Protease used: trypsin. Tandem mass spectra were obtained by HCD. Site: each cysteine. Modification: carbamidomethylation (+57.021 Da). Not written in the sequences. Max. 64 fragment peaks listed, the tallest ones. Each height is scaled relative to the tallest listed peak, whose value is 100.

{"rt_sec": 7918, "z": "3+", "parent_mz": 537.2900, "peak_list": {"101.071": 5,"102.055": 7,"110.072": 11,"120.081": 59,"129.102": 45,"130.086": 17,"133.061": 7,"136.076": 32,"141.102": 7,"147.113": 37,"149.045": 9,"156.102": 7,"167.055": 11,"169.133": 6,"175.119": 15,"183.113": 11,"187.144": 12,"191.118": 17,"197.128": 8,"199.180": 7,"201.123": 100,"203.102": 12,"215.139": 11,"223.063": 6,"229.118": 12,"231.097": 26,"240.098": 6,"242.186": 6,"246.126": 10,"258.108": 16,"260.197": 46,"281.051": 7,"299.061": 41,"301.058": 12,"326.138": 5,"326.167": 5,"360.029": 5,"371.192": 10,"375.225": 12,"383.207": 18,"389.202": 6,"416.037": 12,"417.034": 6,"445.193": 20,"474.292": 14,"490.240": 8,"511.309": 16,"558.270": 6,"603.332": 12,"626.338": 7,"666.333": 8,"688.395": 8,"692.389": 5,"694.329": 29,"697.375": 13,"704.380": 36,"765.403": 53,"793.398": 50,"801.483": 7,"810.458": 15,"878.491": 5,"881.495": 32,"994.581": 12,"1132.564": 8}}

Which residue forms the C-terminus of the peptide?
Lysine [K].

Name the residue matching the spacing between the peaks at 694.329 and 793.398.
The observed gap, 99.069, agrees with the residue mass of valine (V), 99.068.

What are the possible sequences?
AFDRFGVITEVDIK - firm, 99%

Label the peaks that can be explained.
120.081 [Imm-F] | 765.403 [a7] | 793.398 [b7] | 260.197 [y2] | 129.102 [y1-H2O] | 147.113 [y1] | 704.380 [y6] | 694.329 [b6] | 445.193 [internal TEVD] | 191.118 [a2] | 130.086 [y1-NH3] | 474.292 [y4] | 375.225 [y3] | 603.332 [y5] | 666.333 [a6] | 490.240 [b4] | 102.055 [Imm-E] | 242.186 [y2-H2O]